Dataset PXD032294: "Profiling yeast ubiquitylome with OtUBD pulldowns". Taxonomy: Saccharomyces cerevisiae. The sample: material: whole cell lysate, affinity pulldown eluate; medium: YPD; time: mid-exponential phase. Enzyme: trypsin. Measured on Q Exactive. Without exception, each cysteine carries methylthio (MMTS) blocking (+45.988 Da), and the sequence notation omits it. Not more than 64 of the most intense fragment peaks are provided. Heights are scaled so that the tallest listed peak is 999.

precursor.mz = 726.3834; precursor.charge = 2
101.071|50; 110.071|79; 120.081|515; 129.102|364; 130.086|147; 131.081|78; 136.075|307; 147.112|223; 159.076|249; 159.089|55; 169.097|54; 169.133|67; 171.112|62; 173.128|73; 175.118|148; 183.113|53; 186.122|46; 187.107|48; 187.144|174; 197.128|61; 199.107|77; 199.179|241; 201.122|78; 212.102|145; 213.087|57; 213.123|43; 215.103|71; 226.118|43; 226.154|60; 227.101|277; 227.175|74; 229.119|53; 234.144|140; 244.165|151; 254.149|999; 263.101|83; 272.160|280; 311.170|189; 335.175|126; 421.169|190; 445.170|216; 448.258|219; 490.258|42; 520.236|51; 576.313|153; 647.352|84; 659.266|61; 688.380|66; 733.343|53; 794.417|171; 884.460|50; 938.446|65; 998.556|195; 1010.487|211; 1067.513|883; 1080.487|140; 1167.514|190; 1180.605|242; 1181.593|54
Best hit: GTLIGSEFAQLGMK
How sure: firm
PTMs: none; Bond coverage: 10 of 13; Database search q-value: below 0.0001; Protein: Protein NBA1 (NBA1, Q08229); Residues: 443-456; Neutral mass: 1450.752 Da; Residues the ladder does not order: G1-T2, S6-E7, G12-M13
Annotation:
101.071|50 imm(Q); 110.071|79 n/a; 120.081|515 imm(F); 129.102|364 y1-H2O; 130.086|147 y1-NH3; 131.081|78 a2; 136.075|307 n/a; 147.112|223 y1; 159.076|249 b2; 159.089|55 n/a; 169.097|54 n/a; 169.133|67 n/a; 171.112|62 int(IG); 173.128|73 n/a; 175.118|148 n/a; 183.113|53 n/a; 186.122|46 n/a; 187.107|48 n/a; 187.144|174 n/a; 197.128|61 n/a; 199.107|77 n/a; 199.179|241 int(LI-CO); 201.122|78 n/a; 212.102|145 n/a; 213.087|57 n/a; 213.123|43 n/a; 215.103|71 n/a; 226.118|43 n/a; 226.154|60 n/a; 227.101|277 n/a; 227.175|74 int(LI); 229.119|53 n/a; 234.144|140 n/a; 244.165|151 a3; 254.149|999 b3-H2O; 263.101|83 n/a; 272.160|280 b3; 311.170|189 n/a; 335.175|126 y3; 421.169|190 int(GSEF); 445.170|216 n/a; 448.258|219 y4; 490.258|42 n/a; 520.236|51 n/a; 576.313|153 y5; 647.352|84 y6; 659.266|61 n/a; 688.380|66 n/a; 733.343|53 n/a; 794.417|171 y7; 884.460|50 n/a; 938.446|65 n/a; 998.556|195 n/a; 1010.487|211 y9; 1067.513|883 y10; 1080.487|140 n/a; 1167.514|190 n/a; 1180.605|242 y11; 1181.593|54 n/a